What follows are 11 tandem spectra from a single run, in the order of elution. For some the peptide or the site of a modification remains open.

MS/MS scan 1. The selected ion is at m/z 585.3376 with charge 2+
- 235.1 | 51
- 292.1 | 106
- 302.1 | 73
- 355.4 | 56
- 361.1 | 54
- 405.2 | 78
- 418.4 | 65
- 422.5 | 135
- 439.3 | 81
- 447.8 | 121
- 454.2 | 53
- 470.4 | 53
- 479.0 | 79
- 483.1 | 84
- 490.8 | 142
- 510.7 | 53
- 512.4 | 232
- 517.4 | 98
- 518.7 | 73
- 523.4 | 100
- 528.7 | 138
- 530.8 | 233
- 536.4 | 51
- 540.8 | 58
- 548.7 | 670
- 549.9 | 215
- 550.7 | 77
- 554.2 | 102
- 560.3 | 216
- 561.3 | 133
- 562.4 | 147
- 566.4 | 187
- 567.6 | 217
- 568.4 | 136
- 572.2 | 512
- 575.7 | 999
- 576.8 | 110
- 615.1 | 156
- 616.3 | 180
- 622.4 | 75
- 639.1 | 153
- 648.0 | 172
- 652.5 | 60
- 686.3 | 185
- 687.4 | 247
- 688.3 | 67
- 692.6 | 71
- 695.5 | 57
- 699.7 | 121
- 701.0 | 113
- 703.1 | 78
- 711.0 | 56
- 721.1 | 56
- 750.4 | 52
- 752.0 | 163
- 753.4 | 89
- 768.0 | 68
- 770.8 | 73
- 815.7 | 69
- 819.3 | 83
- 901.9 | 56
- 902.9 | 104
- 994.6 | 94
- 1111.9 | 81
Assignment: GPLSQAPTPAPK(+6) (0.45); or anything else (0.55)
Identified fragments: 687.4 is y7, 616.3 is y6, 554.2 is b6, 483.1 is b5, 688.3 is y7 M+1, 418.4 is y4, 536.4 is b6-H2O

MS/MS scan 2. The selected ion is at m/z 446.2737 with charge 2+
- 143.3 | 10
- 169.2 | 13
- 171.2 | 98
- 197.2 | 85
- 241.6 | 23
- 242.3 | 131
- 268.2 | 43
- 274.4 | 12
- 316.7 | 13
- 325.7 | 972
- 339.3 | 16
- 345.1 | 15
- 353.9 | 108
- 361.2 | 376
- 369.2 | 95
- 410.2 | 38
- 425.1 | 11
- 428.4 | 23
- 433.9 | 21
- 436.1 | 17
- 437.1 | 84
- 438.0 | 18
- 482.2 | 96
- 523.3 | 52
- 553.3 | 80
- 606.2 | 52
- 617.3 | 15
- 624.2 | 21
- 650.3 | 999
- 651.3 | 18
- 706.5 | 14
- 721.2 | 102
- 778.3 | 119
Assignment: LGAPALTSR(+6) (0.99)
Protein's organism: Mus musculus
Identified fragments: 650.3 is y6, 325.7 is y6++, 361.2 is y7++, 242.3 is b3, 778.3 is y8, 721.2 is y7, 171.2 is b2, 482.2 is y4, 369.2 is y3, 437.1 is prec-H2O++, 553.3 is y5, 523.3 is b6, 606.2 is b7-H2O, 268.2 is y2, 410.2 is b5, 241.6 is y4++, 624.2 is b7, 651.3 is y6 M+1

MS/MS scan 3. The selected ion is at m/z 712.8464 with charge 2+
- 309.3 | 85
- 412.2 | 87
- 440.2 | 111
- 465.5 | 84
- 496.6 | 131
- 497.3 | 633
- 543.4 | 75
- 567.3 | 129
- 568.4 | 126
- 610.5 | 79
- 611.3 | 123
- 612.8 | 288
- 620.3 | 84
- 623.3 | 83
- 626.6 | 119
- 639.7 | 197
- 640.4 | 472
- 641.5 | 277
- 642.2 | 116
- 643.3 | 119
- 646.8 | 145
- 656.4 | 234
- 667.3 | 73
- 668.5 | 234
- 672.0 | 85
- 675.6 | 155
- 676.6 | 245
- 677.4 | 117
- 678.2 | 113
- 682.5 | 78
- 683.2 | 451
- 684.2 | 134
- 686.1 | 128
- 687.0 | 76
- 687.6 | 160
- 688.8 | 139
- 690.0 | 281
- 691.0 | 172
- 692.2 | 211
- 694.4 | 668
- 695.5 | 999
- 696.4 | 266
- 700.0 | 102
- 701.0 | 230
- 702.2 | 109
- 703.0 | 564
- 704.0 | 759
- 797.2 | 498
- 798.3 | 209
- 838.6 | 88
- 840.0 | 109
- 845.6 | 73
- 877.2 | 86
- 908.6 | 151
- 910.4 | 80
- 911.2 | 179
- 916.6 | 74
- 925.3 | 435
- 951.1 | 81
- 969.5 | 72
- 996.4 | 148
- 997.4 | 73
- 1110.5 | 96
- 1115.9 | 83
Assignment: LSNNAQNWGMQR(+6) (0.99)
Protein's organism: Mus musculus
Identified fragments: 704.0 is prec-H2O++, 497.3 is y4, 797.2 is y6, 683.2 is y5, 925.3 is y7, 612.8 is y10++, 656.4 is y11++, 798.3 is y6 M+1, 911.2 is b8-NH3, 996.4 is y8, 684.2 is y5 M+1, 440.2 is y3, 1110.5 is y9, 412.2 is b4-NH3, 309.3 is y2, 997.4 is y8 M+1

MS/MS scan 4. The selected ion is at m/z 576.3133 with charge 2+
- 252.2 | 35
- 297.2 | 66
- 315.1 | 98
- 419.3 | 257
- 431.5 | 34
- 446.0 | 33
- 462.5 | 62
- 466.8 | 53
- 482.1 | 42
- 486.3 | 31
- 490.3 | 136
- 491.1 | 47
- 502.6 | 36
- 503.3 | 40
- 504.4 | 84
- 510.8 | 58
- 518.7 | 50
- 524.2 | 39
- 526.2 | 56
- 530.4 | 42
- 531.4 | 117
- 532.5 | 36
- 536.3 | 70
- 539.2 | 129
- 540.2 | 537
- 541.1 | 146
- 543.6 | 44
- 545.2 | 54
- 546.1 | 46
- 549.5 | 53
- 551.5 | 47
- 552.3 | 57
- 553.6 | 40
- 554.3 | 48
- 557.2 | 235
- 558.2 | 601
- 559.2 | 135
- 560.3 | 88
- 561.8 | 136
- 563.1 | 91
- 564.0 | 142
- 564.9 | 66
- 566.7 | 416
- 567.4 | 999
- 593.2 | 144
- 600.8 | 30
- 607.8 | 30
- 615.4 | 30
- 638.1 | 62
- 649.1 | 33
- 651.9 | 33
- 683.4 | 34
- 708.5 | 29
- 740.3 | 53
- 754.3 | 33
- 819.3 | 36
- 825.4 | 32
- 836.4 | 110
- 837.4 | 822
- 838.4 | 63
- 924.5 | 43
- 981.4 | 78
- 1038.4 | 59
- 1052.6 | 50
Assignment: LGGSPFGPAGTGK(+6) (0.99)
Protein's organism: Mus musculus
Identified fragments: 567.4 is prec-H2O++, 837.4 is y9, 419.3 is y9++, 593.2 is y7, 315.1 is b4, 536.3 is y6, 838.4 is y9 M+1, 1038.4 is y12, 740.3 is y8, 819.3 is y9-H2O

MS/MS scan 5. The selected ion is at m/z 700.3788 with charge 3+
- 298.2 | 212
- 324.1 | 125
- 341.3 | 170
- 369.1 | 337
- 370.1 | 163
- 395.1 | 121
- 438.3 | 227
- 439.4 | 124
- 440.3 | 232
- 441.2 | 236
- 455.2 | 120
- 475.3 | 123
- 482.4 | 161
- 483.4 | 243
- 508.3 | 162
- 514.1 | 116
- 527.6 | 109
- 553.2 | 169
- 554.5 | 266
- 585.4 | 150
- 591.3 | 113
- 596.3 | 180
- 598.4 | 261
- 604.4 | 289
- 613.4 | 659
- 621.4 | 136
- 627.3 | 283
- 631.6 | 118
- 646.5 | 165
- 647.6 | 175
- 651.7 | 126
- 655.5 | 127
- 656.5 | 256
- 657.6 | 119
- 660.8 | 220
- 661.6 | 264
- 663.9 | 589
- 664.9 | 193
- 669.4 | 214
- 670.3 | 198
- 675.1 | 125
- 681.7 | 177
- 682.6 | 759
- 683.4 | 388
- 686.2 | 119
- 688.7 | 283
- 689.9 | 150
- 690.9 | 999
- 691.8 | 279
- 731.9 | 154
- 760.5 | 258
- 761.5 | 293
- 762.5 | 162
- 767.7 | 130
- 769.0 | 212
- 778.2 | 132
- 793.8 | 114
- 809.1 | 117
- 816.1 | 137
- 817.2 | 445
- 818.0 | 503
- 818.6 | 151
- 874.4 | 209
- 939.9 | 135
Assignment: YGMNPHQTPAQLYTLK(+6)PK(+6) (0.35); or anything else (0.65)
Identified fragments: 613.4 is b11++, 818.0 is y14++, 761.5 is y6, 598.4 is y5, 769.0 is y13++, 762.5 is y6 M+1, 324.1 is a3

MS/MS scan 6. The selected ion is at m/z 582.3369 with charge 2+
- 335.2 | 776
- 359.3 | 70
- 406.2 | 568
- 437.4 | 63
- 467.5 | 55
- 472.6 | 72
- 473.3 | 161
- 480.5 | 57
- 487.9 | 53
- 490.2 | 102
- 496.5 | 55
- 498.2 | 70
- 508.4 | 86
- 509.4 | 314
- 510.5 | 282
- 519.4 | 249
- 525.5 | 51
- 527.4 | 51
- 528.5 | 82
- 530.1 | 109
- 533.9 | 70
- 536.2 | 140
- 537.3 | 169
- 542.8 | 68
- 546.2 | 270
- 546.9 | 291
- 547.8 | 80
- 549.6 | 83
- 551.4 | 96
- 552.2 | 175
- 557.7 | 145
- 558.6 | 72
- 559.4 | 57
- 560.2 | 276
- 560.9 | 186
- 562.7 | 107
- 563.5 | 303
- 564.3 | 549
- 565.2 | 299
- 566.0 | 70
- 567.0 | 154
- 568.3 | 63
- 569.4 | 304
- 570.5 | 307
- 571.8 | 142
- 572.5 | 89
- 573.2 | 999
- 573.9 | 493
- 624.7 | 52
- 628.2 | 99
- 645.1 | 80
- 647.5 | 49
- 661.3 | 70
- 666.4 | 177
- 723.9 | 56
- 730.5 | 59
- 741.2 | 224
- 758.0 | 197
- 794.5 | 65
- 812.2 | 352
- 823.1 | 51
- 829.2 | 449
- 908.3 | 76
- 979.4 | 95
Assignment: ALANQFLAPGR(+6) (0.99)
Protein's organism: Mus musculus
Identified fragments: 573.2 is prec-H2O++, 335.2 is y3, 406.2 is y4, 829.2 is b8, 546.9 is y10++, 519.4 is y5, 666.4 is y6, 490.2 is y9++, 628.2 is b6-NH3, 979.4 is y9, 645.1 is b6, 498.2 is b5, 794.5 is y7

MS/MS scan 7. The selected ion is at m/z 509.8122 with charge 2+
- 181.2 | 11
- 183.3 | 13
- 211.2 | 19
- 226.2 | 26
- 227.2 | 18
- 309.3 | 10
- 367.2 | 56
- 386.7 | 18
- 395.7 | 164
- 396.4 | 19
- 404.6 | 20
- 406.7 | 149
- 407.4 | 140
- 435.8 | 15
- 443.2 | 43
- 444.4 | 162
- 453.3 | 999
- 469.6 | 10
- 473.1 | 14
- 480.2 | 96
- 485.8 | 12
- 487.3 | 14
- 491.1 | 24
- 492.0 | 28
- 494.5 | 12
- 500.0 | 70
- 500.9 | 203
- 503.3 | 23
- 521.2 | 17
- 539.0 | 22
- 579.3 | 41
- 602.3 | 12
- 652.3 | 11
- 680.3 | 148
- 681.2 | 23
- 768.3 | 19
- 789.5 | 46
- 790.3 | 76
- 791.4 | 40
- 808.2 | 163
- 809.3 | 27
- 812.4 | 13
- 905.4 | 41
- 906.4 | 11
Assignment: IPQTVLWR(+6) (0.99)
Identified fragments: 453.3 is y7++, 500.9 is prec-H2O++, 395.7 is y6-H2O++, 808.2 is y6, 444.4 is y7-H2O++, 680.3 is y5, 480.2 is y3, 790.3 is y6-H2O, 367.2 is y2, 579.3 is y4, 905.4 is y7, 809.3 is y6 M+1, 681.2 is y5 M+1, 539.0 is b5, 404.6 is y6++, 906.4 is y7 M+1

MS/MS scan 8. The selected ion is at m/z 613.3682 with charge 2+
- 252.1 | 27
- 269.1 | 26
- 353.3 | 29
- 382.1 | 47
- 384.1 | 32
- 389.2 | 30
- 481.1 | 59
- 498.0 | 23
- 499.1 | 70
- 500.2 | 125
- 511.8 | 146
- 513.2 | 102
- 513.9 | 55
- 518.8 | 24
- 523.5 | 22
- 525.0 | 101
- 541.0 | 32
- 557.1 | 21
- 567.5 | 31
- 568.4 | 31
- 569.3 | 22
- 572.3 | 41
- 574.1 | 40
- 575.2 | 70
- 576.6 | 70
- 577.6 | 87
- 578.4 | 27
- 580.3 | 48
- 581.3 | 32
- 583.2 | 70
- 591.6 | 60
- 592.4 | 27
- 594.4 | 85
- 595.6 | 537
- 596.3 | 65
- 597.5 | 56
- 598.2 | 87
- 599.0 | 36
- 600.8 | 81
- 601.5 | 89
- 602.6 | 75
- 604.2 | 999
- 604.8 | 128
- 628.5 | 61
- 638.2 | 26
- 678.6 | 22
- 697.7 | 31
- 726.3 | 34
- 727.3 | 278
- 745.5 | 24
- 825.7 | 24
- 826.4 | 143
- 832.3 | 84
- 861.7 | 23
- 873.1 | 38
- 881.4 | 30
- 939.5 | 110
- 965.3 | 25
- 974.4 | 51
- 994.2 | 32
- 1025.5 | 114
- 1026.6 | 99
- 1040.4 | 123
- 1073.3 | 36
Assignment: GQTLVVQFTVK(+6) (0.99)
Protein's organism: Mus musculus
Identified fragments: 604.2 is prec-H2O++, 727.3 is y6, 511.8 is y9-H2O++, 826.4 is y7, 500.2 is y4, 1040.4 is y9, 939.5 is y8, 598.2 is b6, 499.1 is b5, 481.1 is b5-H2O, 974.4 is b9, 382.1 is b4-H2O, 599.0 is b6 M+1, 726.3 is b7, 252.1 is y2

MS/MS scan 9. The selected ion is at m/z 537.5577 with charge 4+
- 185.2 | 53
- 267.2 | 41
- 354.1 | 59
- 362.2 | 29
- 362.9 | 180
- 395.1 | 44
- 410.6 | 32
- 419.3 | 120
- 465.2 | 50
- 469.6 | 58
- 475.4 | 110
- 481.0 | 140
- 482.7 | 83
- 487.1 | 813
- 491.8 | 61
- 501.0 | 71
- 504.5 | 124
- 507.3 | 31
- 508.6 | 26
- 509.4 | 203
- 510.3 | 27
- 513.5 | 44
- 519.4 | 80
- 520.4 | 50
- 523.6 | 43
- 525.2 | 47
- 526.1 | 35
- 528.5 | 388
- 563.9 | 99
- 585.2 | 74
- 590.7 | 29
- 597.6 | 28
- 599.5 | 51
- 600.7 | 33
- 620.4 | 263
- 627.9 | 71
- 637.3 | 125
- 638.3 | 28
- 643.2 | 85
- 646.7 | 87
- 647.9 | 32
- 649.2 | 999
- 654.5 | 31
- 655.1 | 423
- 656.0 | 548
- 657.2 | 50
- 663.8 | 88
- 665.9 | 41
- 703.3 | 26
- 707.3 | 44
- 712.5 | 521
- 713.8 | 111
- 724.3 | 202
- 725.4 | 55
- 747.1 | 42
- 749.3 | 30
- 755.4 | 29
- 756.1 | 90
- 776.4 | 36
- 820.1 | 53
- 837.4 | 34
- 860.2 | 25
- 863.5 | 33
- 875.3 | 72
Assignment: ALPGHLK(+6)PFETLLSQNQGGK(+6) (0.99)
Identified fragments: 656.0 is b12++, 712.5 is b13++, 655.1 is y18+++, 620.4 is y6-NH3, 509.4 is y5, 724.3 is y7, 637.3 is y6, 504.5 is b14+++, 419.3 is y8++, 475.4 is b13+++ or b9-H2O++, 756.1 is b14++, 646.7 is b18+++ or b12-H2O++, 725.4 is y7 M+1, 185.2 is b2, 820.1 is b15++, 599.5 is b11++, 395.1 is y4, 267.2 is y3, 837.4 is y8, 638.3 is y6 M+1, 510.3 is y5 M+1

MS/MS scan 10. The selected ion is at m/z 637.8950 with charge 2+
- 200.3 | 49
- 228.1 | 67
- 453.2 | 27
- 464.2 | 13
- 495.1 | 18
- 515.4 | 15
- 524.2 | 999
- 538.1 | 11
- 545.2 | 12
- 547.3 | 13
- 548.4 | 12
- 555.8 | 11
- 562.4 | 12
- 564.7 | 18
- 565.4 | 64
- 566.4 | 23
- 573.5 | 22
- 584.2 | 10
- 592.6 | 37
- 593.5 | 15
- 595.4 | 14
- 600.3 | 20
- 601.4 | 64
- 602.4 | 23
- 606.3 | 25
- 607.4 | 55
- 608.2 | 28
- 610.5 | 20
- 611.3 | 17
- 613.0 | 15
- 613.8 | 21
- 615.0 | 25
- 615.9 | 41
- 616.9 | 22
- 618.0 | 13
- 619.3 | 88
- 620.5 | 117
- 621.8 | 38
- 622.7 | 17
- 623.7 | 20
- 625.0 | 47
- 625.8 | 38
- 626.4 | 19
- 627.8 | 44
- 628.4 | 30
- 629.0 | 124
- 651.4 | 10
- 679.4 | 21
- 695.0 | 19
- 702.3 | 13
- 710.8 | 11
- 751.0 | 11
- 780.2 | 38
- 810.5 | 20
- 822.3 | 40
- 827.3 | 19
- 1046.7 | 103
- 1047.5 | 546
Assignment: NIPGITLLNVSK(+6) (0.30); or anything else (0.70)
Identified fragments: 524.2 is y10++, 1047.5 is y10, 629.0 is prec-H2O++, 228.1 is b2, 822.3 is b8, 780.2 is y7, 453.2 is y4, 679.4 is y6

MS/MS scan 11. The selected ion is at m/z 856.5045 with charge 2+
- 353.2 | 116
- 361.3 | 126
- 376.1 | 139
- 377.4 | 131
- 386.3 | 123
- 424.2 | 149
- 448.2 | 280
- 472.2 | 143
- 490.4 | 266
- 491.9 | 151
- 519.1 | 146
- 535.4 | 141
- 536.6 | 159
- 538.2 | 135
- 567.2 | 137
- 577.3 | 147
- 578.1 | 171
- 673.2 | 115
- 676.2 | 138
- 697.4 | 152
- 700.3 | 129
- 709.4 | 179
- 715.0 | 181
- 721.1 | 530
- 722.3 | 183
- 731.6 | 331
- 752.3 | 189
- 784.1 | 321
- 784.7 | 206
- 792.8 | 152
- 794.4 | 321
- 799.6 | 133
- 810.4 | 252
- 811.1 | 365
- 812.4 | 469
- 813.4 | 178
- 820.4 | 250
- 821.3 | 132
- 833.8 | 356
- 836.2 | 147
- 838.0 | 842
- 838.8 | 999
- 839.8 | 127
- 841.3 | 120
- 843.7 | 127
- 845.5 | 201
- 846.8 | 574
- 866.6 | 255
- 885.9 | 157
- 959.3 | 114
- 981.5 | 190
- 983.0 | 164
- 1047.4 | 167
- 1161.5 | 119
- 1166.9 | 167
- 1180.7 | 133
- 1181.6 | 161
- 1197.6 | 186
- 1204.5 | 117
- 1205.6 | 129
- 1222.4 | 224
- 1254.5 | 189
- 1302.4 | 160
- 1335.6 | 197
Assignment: SLAWGPGLQAAAVLPVR(+6) (0.30); or anything else (0.70)
Identified fragments: 721.1 is y14++, 731.6 is y7, 490.4 is y4, 1222.4 is b13, 1335.6 is b14, 981.5 is b10, 1254.5 is y13, 1197.6 is y12, 472.2 is y4-H2O, 1205.6 is b13-NH3, 1204.5 is b13-H2O

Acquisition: Origin (species): Mus musculus. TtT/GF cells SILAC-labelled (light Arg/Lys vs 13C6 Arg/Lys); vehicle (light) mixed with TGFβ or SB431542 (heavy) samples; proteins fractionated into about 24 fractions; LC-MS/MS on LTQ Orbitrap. Sample details: strain: TtT/GF; material: cultured cells; silac mix: vehicle (light) and SB431542 TGFβ receptor I inhibitor (heavy); fraction: fraction 24. Digestion: trypsin. Run on LTQ Orbitrap. Expect fragment mass errors of up to 0.5 m/z.